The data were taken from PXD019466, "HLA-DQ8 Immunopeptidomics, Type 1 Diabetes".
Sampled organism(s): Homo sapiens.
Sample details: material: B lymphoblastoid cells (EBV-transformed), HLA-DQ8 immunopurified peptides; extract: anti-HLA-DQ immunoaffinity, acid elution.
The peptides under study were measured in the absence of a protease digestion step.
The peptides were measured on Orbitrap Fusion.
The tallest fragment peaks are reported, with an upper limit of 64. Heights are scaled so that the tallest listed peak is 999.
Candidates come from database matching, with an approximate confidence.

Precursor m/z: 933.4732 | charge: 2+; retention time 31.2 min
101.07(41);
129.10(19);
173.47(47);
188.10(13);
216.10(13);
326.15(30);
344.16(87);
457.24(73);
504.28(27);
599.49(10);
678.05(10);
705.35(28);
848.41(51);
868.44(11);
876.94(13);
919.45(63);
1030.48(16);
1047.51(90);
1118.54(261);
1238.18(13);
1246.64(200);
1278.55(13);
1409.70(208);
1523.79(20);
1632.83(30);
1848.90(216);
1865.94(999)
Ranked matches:
1. NTQIYKAQAQTDRESL, 99%
Modified residues: none
Elemental formula: C78H128N24O29
Precursor mass error: +2.1 ppm
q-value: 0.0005
From protein: HLA class I histocompatibility antigen, B alpha chain (HLA-B, P01889)
Taxon: Homo sapiens
Precursor neutral mass: 1864.932 Da
Interpreted peaks: Q immonium (101.07), a2 (188.10), b2 (216.10), b3-H2O (326.15), b3 (344.16), b4 (457.24), y4 (504.28), y12^2 (705.35), y7 (848.41), y8 (919.45), y9-NH3 (1030.48), y9 (1047.51), y10 (1118.54), y11 (1246.64), y12 (1409.70), y14-H2O (1632.83), prec (1865.94)